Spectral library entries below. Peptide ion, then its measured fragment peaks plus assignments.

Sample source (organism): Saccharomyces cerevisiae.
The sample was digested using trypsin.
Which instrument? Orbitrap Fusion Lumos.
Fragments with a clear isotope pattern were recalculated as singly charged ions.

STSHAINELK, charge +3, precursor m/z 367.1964
184.5968 <80>
189.0872 <184> (b2)
195.0883 <107>
197.1039 <200>
197.1283 <428>
198.4404 <93>
207.0877 <84>
208.0716 <207>
209.1033 <253>
210.4049 <90>
214.9696 <101>
215.1392 <362>
216.0976 <109>
223.1553 <89>
225.0982 <911>
226.0826 <109>
230.0999 <99>
238.5706 <120>
242.1858 <101> (y2-18)
244.0924 <232>
246.1559 <312>
246.6332 <276>
260.1969 <807> (y2)
285.0096 <175>
296.1359 <401> (internal SHA)
299.1721 <121> (internal AIN)
308.1357 <120> (internal TSH-18)
326.1458 <166> (internal TSH)
326.6927 <243>
329.1935 <462>
357.1774 <272> (internal INE)
389.2402 <213> (y3)
393.1918 <492>
397.1845 <162> (internal TSHA)
409.2190 <144> (internal SHAI)
412.7356 <378> (y7^2)
417.2193 <109>
428.2138 <182> (internal AINE)
428.2626 <581>
456.2522 <252> (y8^2)
483.8727 <120>
484.2178 <197> (b5)
492.2600 <489>
503.2820 <376> (y4)
523.2619 <157>
565.2754 <166>
570.2883 <147>
616.3664 <283> (y5)
652.3079 <284>
687.4050 <1000> (y6)
870.9311 <107>
1004.9678 <135>
1005.1202 <149>
Posterior probability: 99%

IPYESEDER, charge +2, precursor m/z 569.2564
183.1496 <75> (a2)
201.1235 <64>
204.9112 <31>
211.1443 <84> (b2)
217.0827 <46> (internal ES)
225.9449 <31>
226.1184 <36>
233.1287 <331> (internal PY-28)
237.1249 <42>
240.1345 <72>
245.9977 <29>
249.2991 <29>
255.9326 <32>
260.3376 <32>
261.1234 <185> (internal PY)
265.1190 <48>
304.1620 <466> (y2)
326.1470 <43>
362.5994 <38>
390.1667 <112> (internal PYE)
446.6136 <34>
481.2052 <39>
506.2579 <69>
512.7156 <805> (y8^2)
521.2433 <40>
539.3315 <48>
551.2596 <36>
559.7878 <45>
605.3257 <95>
635.2648 <327> (y5)
691.3616 <53>
712.1769 <45>
720.3536 <74>
721.2689 <122> (internal PYESED)
746.2962 <57> (y6-18)
764.3088 <924> (y6)
807.3851 <255>
807.6612 <37>
820.4034 <101>
822.4131 <48>
834.3590 <43> (b7)
878.4014 <123>
879.4225 <45>
927.3708 <1000> (y7)
936.4291 <238>
960.4651 <69>
991.4851 <101>
1007.0722 <39>
1008.4855 <66>
1023.4612 <239>
1024.4363 <609>
1137.6010 <255>
Posterior probability: 99%

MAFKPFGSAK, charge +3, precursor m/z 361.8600
186.0870 <26>
187.0718 <21>
187.1435 <27>
191.1179 <163>
198.0876 <29> (internal GSA-18)
200.1388 <18> (y2-18)
201.1232 <17> (y2-17)
203.0854 <16> (b2)
204.1340 <29>
215.1138 <141>
216.0988 <22> (internal GSA)
217.1336 <79>
218.1500 <48> (y2)
219.1128 <16>
221.1033 <83>
221.1284 <24>
225.1230 <17>
231.1493 <32>
232.1405 <539>
233.1651 <14>
239.1143 <21>
245.1280 <59>
248.1606 <29>
249.0982 <242>
276.1709 <84>
283.1404 <69>
286.1552 <24>
301.1504 <40>
302.1505 <78> (internal PFG)
303.6663 <28> (y6^2)
305.1822 <63> (y3)
309.1192 <25>
326.1463 <297>
343.1726 <391>
344.1562 <150>
344.1943 <68> (y4-18)
357.1934 <27>
359.2009 <24> (y7-17^2)
367.7138 <45> (y7^2)
371.1718 <35>
389.1825 <76> (internal PFGS)
432.2232 <41>
442.2090 <60>
460.2197 <73> (internal PFGSA)
461.2950 <24>
467.2497 <18>
476.7666 <19> (y9^2)
478.2298 <42>
491.2597 <14> (y5-18)
499.2702 <14>
509.2725 <172> (y5)
519.2567 <34>
540.3048 <17>
550.2891 <25>
588.3148 <108> (y6-18)
606.3256 <1000> (y6)
649.2155 <13>
673.7386 <13>
716.4086 <19> (y7-18)
725.5589 <13>
734.4213 <123> (y7)
788.4088 <15>
818.5875 <14>
1006.3834 <14>
Posterior probability: 99%